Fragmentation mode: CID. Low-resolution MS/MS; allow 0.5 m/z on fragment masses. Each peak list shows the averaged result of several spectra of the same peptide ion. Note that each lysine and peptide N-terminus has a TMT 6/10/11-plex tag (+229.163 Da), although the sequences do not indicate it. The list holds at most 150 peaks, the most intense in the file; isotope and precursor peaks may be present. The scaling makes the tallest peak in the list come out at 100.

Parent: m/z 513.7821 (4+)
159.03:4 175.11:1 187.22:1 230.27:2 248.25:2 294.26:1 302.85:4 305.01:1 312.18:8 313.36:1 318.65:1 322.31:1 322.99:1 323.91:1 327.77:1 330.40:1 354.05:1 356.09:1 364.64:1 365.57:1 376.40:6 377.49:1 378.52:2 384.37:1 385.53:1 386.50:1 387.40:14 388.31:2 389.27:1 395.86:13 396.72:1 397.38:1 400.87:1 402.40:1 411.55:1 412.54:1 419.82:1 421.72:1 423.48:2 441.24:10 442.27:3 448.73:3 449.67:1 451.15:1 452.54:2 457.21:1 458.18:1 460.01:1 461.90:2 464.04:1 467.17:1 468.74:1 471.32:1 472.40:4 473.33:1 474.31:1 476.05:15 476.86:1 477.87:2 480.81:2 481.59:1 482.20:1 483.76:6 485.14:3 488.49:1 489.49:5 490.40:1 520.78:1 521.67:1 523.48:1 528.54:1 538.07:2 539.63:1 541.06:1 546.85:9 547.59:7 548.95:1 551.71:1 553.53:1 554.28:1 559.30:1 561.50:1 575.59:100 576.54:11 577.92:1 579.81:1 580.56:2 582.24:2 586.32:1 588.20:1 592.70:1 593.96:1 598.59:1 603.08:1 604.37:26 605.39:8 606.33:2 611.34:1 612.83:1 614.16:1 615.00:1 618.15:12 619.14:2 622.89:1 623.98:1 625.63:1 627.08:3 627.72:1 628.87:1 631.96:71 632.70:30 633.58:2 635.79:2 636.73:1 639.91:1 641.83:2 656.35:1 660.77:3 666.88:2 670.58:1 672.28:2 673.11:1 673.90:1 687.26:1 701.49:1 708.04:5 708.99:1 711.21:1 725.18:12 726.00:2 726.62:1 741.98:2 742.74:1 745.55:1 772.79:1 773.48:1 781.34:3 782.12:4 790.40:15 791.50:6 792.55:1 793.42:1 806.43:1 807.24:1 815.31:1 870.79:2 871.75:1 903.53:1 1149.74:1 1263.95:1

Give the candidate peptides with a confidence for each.
#1 SKFEAAGIWYEHR [0.99]

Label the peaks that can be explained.
159.03 → immonium W
302.85 → y4^2
312.18 → y2
395.86 → y5^2
441.24 → y3
442.27 → y3 13C
476.05 → b4^2
546.85 → b6^2
575.59 → b7^2
604.37 → y4
605.39 → y4 13C
631.96 → b8^2
725.18 → b9^2
790.40 → y5
791.50 → y5 13C

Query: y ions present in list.
y2, y3, y4 and y5.

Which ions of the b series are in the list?
b4, b6, b7, b8 and b9.

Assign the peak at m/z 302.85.
The ion y4^2 gives the peak at m/z 302.85; it corresponds to the last 4 residues (YEHR), charge 2+.